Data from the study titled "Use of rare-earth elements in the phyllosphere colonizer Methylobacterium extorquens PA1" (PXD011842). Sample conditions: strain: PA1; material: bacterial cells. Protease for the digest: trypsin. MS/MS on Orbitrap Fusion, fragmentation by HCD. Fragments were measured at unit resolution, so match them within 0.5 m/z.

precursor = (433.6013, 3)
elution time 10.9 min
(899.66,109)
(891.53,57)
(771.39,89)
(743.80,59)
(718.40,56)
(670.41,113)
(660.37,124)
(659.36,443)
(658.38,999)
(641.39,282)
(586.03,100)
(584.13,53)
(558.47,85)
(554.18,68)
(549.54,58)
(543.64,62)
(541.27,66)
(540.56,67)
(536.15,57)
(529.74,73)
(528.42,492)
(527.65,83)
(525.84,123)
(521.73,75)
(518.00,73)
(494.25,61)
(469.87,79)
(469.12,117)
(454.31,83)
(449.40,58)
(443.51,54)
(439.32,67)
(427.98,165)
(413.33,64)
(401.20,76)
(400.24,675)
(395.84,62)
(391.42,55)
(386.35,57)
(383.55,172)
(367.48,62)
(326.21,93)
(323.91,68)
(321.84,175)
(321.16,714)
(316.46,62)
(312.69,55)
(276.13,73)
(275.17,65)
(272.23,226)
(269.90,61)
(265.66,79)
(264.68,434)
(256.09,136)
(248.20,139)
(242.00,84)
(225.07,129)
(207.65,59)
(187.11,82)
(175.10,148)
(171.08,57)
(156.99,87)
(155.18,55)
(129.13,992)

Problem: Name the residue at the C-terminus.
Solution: R (arginine).

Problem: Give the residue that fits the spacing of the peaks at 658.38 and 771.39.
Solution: The peaks are 113.01 apart, matching leucine or isoleucine (L/I) with residue mass 113.08.

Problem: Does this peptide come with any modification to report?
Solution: The answer is no.

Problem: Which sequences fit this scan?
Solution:
1. RTITADIKKPR: 0.99

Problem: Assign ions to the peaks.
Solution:
- 658.38: b(6)
- 129.13: a(1)
- 321.16: y(5)²⁺
- 400.24: y(3)
- 528.42: y(4)
- 659.36: b(6) M+1
- 264.68: y(4)²⁺
- 641.39: y(5)
- 272.23: y(2) or b(5)²⁺
- 427.98: p-H2O³⁺
- 175.10: y(1)
- 899.66: b(8)
- 771.39: b(7)
- 156.99: y(1)-H2O
- 454.31: b(4)-H2O
- 401.20: y(3) M+1
- 386.35: b(7)²⁺

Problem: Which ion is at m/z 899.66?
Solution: The ion b(8) gives the peak at m/z 899.66; it corresponds to the first 8 residues (RTITADIK), charge 1+.

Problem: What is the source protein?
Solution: Translation initiation factor IF-2 (infB, A0A2N9AQR3), residues 271 to 281.